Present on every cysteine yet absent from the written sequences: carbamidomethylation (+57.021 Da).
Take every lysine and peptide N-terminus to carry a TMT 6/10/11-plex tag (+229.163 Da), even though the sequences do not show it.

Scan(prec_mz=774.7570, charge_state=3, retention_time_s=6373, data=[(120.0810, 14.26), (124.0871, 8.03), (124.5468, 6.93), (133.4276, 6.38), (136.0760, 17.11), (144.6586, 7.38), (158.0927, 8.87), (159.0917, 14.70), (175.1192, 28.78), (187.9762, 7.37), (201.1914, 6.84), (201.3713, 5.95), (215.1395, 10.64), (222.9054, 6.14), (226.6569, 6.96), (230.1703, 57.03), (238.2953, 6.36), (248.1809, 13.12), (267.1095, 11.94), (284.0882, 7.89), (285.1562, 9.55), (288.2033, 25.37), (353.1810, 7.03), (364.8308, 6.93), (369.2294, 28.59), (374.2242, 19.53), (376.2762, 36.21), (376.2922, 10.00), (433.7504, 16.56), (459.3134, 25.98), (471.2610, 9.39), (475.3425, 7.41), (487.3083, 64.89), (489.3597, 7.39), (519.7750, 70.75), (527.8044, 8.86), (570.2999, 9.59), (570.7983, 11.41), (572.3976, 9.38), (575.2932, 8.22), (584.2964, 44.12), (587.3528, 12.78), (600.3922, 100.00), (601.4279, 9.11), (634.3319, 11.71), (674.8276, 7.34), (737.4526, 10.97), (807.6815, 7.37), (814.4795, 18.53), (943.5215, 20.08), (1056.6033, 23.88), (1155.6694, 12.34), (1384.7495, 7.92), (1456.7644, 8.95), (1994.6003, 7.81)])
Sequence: SGLLHEGDEVLEINGIEIR, 99%
Mods: only the fixed ones | Elemental formula: C98[13C]4H169N26[15N]O34 | Calculated mass: 2321.2430 Da | Explained intensity: 67% | Backbone bonds with an ion: 13 of 18 | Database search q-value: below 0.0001 | Organism: Mus musculus | Observed mass: 2321.249 Da | Residues whose order the peaks leave open: S1-G2, G7-D8, I13-N14, G15-E17
Peak assignments: 175.1192 y1 +R, 288.2033 y2 +I, 587.3528 y5 +GIE, 814.4795 y7 +IN, 943.5215 y8 +E, 1056.6033 y9 +L, 1155.6694 y10 +V, 1456.7644 y13 +GDE, 374.2242 b2 +SG, 487.3083 b3 +L, 600.3922 b4 +L, 737.4526 b5 +H, 369.2294 b5 2+, 433.7504 b6 2+ +E, 519.7750 b8 2+ +GD, 584.2964 b9 2+ +E, 158.0927 y1-NH3, 575.2932 b9-H2O 2+, 459.3134 a3, 572.3976 a4, 267.1095 int(HE), 285.1562 int(ING), 230.1703 tag ion

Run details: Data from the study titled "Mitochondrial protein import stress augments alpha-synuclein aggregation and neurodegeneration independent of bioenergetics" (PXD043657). Species: Mus musculus. Recorded for this sample: material: spinal cord, Triton X-100 insoluble fraction; extract: 0.5% Triton X-100 insoluble fraction. Enzymatic digestion was performed using trypsin. Acquired on Orbitrap Fusion Lumos.